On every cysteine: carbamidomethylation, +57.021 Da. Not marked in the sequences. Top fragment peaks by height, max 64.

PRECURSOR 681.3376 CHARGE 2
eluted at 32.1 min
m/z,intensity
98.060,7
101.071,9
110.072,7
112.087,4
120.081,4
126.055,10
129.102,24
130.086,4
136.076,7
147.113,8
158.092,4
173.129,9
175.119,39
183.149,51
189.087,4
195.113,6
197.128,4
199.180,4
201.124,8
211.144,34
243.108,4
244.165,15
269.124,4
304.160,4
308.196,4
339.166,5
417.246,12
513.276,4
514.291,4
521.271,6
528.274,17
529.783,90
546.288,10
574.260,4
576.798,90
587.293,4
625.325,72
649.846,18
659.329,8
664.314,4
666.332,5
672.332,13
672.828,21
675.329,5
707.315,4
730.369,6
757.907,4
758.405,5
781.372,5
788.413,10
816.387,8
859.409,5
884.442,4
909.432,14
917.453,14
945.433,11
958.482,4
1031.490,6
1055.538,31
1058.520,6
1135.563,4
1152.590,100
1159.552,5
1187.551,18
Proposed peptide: STDNRLEELER
Probability: 0.99
Molecular formula: C54H92N18O23
Mass error: +1.7 ppm
Matched intensity: 32%
Bond coverage: 8 of 10
Species: Nasonia vitripennis
Precursor neutral mass: 1360.661 Da
Order taken from the database: S1-T2, N4-R5
Peak identities: y1 = 175.119; y2 = 304.160; y3 = 417.246; y4 = 546.288; y5 = 675.329; y6 = 788.413; y8 2+ = 529.783; y9 2+ = 587.293; b2 = 189.087; b5 = 574.260; b7 = 816.387; b8 = 945.433; b9 = 1058.520; b10 = 1187.551; y1-NH3 = 158.092; y4-H2O = 528.274; y8-NH3 2+ = 521.271; a10 = 1159.552; precursor-H2O 2+ = 672.332; precursor-NH3 2+ = 672.828; int NRLE = 513.276; imm. R-NH3 = 112.087
Probable co-eluting peptide: LPPPVEETQQPK (2+, m/z 681.87): y1 = 147.113; b2 = 211.144; y2 = 244.165; b3 = 308.196; y6 = 730.369; y8 = 958.482; y9 = 1055.538; y10 = 1152.590

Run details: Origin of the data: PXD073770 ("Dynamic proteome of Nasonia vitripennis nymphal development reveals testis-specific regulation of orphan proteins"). The sample originates from Nasonia vitripennis. For digestion, trypsin was used. The instrument in this experiment was Q Exactive HF.